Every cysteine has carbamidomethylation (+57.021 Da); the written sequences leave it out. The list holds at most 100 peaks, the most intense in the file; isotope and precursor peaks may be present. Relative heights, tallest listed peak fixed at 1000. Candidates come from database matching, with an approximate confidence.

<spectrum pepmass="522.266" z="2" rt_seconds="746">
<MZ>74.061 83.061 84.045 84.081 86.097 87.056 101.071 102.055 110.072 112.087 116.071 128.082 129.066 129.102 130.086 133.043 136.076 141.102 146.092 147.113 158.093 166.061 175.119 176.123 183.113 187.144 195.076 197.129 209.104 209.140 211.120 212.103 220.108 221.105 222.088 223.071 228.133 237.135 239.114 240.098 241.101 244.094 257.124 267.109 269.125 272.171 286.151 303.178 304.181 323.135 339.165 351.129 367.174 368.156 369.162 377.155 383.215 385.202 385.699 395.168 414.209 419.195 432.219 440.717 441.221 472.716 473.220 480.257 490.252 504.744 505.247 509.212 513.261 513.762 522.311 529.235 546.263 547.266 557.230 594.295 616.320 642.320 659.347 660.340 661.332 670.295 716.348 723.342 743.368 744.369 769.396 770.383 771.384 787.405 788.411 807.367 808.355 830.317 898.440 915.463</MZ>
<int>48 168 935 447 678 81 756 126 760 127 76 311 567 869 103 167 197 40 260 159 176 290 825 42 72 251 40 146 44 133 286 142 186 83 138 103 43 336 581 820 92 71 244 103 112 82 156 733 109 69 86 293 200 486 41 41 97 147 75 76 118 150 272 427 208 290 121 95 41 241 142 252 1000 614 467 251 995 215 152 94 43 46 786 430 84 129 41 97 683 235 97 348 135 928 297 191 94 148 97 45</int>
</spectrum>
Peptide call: QQQLNEQR
Estimated probability: 0.99
PTMs: none | Theoretical neutral mass: 1042.5156 Da | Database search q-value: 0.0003 | Species: Mytilus edulis | Precursor neutral mass: 1042.517 Da | Order taken from the database: none
Ions assigned: 175.12 = y1 | 303.18 = y2 | 432.22 = y3 | 546.26 = y4 | 659.35 = y5 | 787.41 = y6 | 915.46 = y7 | 257.12 = b2 | 158.09 = y1-17 | 286.15 = y2-17 | 414.21 = y3-18 | 529.24 = y4-17 | 642.32 = y5-17 | 769.40 = y6-18 | 770.38 = y6-17 | 385.20 = y6-18^2+ | 898.44 = y7-17 | 239.11 = b2-18 | 240.10 = b2-17 | 367.17 = b3-18 | 368.16 = b3-17 | 480.26 = b4-18 | 594.30 = b5-18 | 723.34 = b6-18 | 101.07 = a1 | 513.26 = precursor-18^2+ | 228.13 = internal LN | 244.09 = internal NE | 84.05 = imm E-18 | 86.10 = imm L/I | 87.06 = imm N | 102.06 = imm E | 112.09 = imm R-17 | 176.12 = y1 M+1 | 241.10 = b2-17 M+1 | 304.18 = y2 M+1 | 369.16 = b3-17 M+1 | 513.76 = precursor-18^2+ M+1 | 547.27 = y4 M+1 | 771.38 = y6-17 M+1 | 788.41 = y6 M+1

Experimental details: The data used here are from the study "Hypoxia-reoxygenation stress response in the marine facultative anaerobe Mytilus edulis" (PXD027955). The sample analysed here came from Mytilus edulis. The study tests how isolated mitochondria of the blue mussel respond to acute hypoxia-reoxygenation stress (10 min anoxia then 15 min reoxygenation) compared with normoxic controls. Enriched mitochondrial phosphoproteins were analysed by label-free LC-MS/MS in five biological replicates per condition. Recorded for this sample: material: digestive gland mitochondria; extract: phosphoprotein enrichment; treatment: hypoxia-reoxygenation (10 min anoxia, 15 min reoxygenation). The protein sample was treated with trypsin for digestion. What were the spectra measured on? Q Exactive.